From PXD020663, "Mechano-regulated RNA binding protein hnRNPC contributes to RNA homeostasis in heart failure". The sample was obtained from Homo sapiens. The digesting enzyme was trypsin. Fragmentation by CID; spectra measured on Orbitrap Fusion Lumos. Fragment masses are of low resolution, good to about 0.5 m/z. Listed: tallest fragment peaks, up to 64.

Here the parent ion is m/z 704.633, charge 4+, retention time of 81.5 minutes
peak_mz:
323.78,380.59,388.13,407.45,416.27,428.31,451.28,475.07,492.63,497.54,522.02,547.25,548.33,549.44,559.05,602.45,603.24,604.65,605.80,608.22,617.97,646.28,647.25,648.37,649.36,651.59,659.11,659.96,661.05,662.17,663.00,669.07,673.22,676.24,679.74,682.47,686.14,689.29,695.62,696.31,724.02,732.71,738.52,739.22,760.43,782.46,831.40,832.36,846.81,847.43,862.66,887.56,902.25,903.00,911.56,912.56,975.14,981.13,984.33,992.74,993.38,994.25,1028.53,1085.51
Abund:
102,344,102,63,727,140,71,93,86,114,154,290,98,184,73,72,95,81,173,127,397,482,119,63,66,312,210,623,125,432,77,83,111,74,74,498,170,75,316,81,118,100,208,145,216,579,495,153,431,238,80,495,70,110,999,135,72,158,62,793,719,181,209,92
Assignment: (tmtpro)-LK(succ)NAYEESLEHLETFK(tmtpro)R
Match probability: 90%
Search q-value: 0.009
Order not fixed by the main ion series: L1-K2, E10-H11, L12-E13, T14-R17
Peak annotations: 323.78 (b2++) | 380.59 (b3++) | 416.27 (b4++) | 428.31 (y4++) | 522.02 (y10+++) | 549.44 (y6++) | 608.22 (y12+++) | 646.28 (b2) | 647.25 (b2 isotope) | 682.47 (y8++) | 686.14 (y14+++) | 739.22 (y9++) | 760.43 (b3) | 782.46 (y10++) | 831.40 (b4) | 832.36 (b4 isotope) | 846.81 (y11++) | 911.56 (y12++) | 981.13 (b13++) | 992.74 (y13++) | 1028.53 (y14++) | 1085.51 (y15++)